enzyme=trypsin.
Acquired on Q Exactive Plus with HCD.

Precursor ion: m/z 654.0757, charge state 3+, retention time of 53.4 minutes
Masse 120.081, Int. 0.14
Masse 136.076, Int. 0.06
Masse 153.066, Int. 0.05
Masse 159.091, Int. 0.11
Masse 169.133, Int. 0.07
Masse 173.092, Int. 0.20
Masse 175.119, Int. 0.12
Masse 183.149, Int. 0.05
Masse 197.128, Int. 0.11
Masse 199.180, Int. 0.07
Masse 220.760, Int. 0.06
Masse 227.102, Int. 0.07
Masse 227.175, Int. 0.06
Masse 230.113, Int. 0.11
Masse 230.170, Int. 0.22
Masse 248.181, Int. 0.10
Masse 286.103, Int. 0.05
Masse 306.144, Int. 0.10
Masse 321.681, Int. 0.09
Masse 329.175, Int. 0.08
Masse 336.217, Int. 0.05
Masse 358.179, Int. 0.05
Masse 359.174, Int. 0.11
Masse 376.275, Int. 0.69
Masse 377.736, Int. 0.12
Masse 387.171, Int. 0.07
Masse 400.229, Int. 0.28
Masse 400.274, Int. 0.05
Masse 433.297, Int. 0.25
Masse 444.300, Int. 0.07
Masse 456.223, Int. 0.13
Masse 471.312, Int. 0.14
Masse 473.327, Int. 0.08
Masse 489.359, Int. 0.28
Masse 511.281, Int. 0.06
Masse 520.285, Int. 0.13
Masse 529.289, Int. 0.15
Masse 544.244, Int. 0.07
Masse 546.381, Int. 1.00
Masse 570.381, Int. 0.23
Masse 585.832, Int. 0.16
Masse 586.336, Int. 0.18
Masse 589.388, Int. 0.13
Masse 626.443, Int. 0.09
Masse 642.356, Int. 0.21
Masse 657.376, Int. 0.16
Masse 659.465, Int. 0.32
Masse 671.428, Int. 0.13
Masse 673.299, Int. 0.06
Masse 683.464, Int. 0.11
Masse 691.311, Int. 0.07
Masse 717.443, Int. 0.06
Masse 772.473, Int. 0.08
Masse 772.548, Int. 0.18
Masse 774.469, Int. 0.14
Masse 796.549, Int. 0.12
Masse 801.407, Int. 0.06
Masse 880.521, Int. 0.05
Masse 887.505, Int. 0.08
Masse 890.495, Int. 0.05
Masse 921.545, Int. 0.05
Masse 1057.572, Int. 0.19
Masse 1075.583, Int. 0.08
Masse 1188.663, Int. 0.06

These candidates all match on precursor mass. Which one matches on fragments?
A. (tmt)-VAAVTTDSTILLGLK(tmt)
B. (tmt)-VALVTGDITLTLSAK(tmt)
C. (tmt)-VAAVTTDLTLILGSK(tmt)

Select A ((tmt)-VAAVTTDSTILLGLK(tmt)). Series b and y, matched ions: 13 for A, 2 for B and 7 for C.

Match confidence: almost certain
Fragment matches: 376.275 (y1), 489.359 (y2), 546.381 (y3), 659.465 (y4), 772.548 (y5), 400.274 (b2), 471.312 (b3), 570.381 (b4), 671.428 (b5), 772.473 (b6), 887.505 (b7), 1075.583 (b9), 1188.663 (b10), 1057.572 (b9-H2O), 199.180 (int. IL-CO), 227.175 (int. IL), 230.170 (tag ion)